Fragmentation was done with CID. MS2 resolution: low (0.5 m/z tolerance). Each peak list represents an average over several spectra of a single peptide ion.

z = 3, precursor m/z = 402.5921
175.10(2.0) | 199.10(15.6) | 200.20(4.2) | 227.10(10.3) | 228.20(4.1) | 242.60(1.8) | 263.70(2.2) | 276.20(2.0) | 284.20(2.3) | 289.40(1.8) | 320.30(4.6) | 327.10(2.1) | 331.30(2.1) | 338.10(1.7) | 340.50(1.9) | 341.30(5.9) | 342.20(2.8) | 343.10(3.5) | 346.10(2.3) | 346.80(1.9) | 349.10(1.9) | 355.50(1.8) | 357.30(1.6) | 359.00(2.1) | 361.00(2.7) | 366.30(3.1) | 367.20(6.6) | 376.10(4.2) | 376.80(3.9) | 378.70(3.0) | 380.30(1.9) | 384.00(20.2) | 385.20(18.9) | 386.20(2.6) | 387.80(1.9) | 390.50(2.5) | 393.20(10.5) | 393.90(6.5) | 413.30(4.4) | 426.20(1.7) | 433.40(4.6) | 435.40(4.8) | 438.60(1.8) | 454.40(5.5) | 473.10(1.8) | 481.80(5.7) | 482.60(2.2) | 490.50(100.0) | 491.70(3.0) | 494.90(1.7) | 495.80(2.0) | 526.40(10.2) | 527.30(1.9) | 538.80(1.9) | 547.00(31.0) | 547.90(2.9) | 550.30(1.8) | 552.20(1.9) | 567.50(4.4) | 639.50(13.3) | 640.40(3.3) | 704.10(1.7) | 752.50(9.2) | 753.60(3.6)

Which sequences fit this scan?
LLNLLIIHEK 99%

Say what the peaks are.
320.30 y5^2
341.30 b3
376.80 y6^2
413.30 y3
433.40 y7^2
454.40 b4
490.50 y8^2
526.40 y4
527.30 y4 iso1
547.00 y9^2
567.50 b5
639.50 y5
640.40 y5 iso1
752.50 y6
753.60 y6 iso1

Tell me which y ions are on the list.
y3, y4, y5, y6, y7, y8 and y9.

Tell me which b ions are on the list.
b3, b4 and b5.

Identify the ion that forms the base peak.
At m/z 490.50 the ion is y8^2, which denotes the last 8 residues (NLLIIHEK), charge 2+.

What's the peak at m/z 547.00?
The annotation at m/z 547.00 is y9^2, which stands for the last 9 residues (LNLLIIHEK), charge 2+.